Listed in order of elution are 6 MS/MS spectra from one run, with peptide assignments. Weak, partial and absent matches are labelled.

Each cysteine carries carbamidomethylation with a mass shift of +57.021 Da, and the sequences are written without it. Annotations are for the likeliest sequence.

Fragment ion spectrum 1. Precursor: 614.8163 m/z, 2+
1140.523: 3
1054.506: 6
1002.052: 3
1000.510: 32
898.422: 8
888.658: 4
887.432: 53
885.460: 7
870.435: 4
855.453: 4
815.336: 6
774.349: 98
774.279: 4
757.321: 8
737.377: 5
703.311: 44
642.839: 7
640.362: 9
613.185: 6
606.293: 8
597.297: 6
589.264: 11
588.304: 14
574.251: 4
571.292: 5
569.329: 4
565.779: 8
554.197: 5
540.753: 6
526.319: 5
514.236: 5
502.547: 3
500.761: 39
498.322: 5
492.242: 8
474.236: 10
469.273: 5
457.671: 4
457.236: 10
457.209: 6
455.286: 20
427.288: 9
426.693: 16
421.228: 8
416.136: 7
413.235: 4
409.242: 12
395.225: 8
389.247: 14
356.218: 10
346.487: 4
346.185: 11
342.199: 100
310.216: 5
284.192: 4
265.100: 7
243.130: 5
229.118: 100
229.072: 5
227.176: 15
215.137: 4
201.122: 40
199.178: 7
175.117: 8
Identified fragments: 175.12 y1 | 199.18 int(II-CO) | 201.12 a2 | 215.14 int(EI-CO) | 227.18 int(II) | 229.12 b2 | 243.13 int(EI) | 342.20 b3 | 346.19 y3 | 356.22 int(EII) | 427.29 a4 | 455.29 b4 | 457.21 y4-NH3 | 474.24 y4 | 492.24 y9-NH3++ | 498.32 a5 | 500.76 y9++ | 526.32 b5 | 589.26 y5 | 606.29 parent-NH3++ | 640.36 b6 | 703.31 y6 | 737.38 b7-H2O | 757.32 y7-NH3 | 774.35 y7 | 887.43 y8 | 1000.51 y9 | 1054.51 b10
Rank 1: VEIIANDQGNR (70%); alternatively VEILANDQGNR (30%)
Mass alone cannot separate the I and L versions.
Observed mass: 1227.618 Da

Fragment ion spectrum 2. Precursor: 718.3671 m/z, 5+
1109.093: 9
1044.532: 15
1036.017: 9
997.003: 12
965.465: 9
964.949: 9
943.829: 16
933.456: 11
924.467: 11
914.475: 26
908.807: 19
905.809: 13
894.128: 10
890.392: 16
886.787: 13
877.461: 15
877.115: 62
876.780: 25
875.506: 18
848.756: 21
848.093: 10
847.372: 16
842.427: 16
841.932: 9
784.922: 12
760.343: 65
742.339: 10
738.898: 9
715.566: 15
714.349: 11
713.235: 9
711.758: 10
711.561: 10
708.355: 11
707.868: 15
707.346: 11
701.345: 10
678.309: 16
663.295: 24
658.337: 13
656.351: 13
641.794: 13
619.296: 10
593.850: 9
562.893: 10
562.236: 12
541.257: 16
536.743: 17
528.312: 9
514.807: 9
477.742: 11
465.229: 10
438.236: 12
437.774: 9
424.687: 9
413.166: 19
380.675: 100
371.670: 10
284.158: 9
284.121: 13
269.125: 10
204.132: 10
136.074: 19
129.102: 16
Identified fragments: 129.10 y1-H2O | 136.07 immonium Y | 204.13 y2 | 284.12 int(PGE) | 371.67 y7-H2O++ | 380.68 y7++ | 413.17 int(PGEE) | 536.74 y10-NH3++ | 562.24 y5 | 663.30 y6 | 678.31 y13-NH3++ | 701.35 b6-H2O | 742.34 y7-H2O | 760.34 y7 | 841.93 y16-H2O++ | 842.43 y16-H2O++ 13C | 847.37 y8 | 848.09 y23+++ | 876.78 b23+++ | 877.12 b23+++ 13C | 914.48 b24+++ | 933.46 b8 | 964.95 y18++ | 1036.02 b18-NH3++ | 1044.53 b18++
Rank 1: KAQLDYVDLYLIHSPMSLKPGEELSPTDENGK (90%)
Intensity explained: 54% | Protein's organism: Homo sapiens | Observed mass: 3586.799 Da | Stretches of unproven order: K1-D8, Y10-S14, P15-L18, K19-E23, D28-N30, G31-K32

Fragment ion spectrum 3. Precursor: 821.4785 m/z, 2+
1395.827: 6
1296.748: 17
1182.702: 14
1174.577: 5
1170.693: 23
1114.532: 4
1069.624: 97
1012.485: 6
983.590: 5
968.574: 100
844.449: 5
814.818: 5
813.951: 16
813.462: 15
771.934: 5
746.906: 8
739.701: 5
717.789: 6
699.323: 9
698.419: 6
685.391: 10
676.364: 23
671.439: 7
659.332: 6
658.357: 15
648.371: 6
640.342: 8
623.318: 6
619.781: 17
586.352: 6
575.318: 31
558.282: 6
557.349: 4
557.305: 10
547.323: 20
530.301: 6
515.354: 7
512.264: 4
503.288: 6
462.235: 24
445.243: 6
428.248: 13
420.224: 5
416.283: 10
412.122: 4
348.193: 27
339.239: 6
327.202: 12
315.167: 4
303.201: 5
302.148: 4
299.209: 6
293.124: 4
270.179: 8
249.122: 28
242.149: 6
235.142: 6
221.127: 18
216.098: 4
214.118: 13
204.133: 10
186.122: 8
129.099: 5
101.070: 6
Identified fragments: 242.15 b3 | 302.15 y3-NH3 | 685.39 y7 | 1170.69 y11
Rank 1: GLAMVPLKFPVGLGSR (60%); alternatively another sequence or form (40%)
Observed mass: 1640.942 Da

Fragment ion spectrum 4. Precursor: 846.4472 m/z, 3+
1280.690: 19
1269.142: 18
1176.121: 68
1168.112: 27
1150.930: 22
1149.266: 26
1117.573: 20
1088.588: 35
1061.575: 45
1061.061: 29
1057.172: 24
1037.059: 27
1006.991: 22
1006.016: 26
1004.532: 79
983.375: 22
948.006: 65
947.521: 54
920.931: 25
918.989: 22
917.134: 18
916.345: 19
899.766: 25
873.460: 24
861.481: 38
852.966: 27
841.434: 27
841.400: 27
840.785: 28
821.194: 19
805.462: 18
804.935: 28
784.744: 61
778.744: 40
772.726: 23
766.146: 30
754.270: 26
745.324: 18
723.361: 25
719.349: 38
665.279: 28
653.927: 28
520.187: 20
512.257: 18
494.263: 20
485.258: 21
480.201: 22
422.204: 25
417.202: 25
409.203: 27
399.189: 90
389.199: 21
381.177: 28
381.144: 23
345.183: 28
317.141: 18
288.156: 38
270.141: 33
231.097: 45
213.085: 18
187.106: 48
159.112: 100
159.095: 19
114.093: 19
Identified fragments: 159.11 a2 | 187.11 b2 | 270.14 b3-H2O | 288.16 b3 | 389.20 a4 | 399.19 b4-H2O | 417.20 b4 | 804.94 y14++ | 840.79 parent-NH3+++ | 852.97 y15-NH3++ | 861.48 y15++ | 918.99 y16++ | 947.52 y17++ | 1004.53 y18++ | 1061.06 y19++ | 1176.12 y21++ | 1280.69 y11
Rank 1: SVTELNGDIITNTMTLGDIVFKR (90%)
Intensity explained: 37% | Observed mass: 2536.320 Da | Stretches of unproven order: S1-V2, I10-N12, T13-R23

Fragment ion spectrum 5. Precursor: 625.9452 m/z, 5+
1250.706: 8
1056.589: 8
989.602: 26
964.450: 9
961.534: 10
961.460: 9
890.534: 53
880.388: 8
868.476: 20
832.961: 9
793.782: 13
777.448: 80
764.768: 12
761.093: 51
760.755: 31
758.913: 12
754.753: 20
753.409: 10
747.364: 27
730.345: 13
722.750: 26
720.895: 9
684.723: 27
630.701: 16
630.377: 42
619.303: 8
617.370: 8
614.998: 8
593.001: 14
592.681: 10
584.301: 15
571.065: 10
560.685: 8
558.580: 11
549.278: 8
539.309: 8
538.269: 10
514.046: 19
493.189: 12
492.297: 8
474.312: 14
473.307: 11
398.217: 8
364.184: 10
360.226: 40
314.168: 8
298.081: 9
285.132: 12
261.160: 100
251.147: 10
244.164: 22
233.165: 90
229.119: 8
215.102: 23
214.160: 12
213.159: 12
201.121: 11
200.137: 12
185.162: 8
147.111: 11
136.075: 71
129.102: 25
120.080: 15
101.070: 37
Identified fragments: 101.07 immonium Q | 120.08 immonium F | 129.10 y1-H2O | 136.08 immonium Y | 147.11 y1 | 200.14 a2 | 244.16 y2 | 398.22 int(IHF) | 493.19 int(DYVD) | 539.31 y10-H2O++ | 584.30 b5 | 592.68 y16+++ | 630.38 y17+++ | 684.72 y18+++ | 730.35 b6-NH3 | 747.36 b6 | 753.41 b19+++ | 760.76 y20+++ | 761.09 y20+++ 13C | 793.78 y21+++ | 868.48 y8 | 961.46 b8
Rank 1: NLQLDYVDLYLIHFPVSVKPGEEVIPK (90%)
Intensity explained: 38% | Observed mass: 3124.690 Da | Stretches of unproven order: N1-D5, I12-K19, P20-I25
Probably co-isolated: LFVLFGAEILK, 2+, precursor 625.38. Ions: 261.16 b2 | 360.23 b3 | 473.31 b4 | 777.45 y7 | 890.53 y8 | 989.60 y9

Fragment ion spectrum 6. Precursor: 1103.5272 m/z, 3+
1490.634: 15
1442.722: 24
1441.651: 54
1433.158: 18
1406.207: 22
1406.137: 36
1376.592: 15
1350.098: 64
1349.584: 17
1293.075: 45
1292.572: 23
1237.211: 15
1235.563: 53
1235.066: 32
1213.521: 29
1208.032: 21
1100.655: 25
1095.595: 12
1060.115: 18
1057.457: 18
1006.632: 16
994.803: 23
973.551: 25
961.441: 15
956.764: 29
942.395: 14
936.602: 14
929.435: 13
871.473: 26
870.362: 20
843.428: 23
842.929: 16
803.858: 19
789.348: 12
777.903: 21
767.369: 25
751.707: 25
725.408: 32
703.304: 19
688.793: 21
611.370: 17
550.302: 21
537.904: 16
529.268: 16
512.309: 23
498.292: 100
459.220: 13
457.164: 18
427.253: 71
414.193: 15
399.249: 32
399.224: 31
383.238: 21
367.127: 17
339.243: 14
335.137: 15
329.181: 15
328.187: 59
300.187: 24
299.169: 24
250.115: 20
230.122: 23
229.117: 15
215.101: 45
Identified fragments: 215.10 b2 | 229.12 int(DI) | 299.17 int(AIN) | 300.19 a3 | 328.19 b3 | 399.22 int(DIVA) | 414.19 int(AIND) | 427.25 b4 | 498.29 b5 | 529.27 y5 | 611.37 b6 | 688.79 y11++ | 725.41 b7 | 789.35 y7-H2O | 803.86 y13++ | 942.40 y15++ | 1213.52 y10 | 1235.07 y20++ | 1235.56 y20++ 13C | 1292.57 y21++ | 1293.08 y21++ 13C | 1349.58 y22++ | 1376.59 y11 | 1406.14 y23++ | 1433.16 y24-NH3++ | 1441.65 y24++
Rank 1: VDIVAINDPFIDLNYMVYMFQYDSTHGK (90%)
Intensity explained: 51% | Protein's organism: Homo sapiens | Observed mass: 3307.560 Da | Stretches of unproven order: V1-D2, P9-L13, N14-Y15, M16-V17, M19-D23, S24-K28

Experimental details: Origin (species): Homo sapiens. Recorded for this sample: strain: HepaRG; material: differentiated HepaRG cells; genotype: vector control. The proteins underwent trypsin digestion. The mass spectrometer used for acquisition was 6550 iFunnel Q-TOF LC/MS.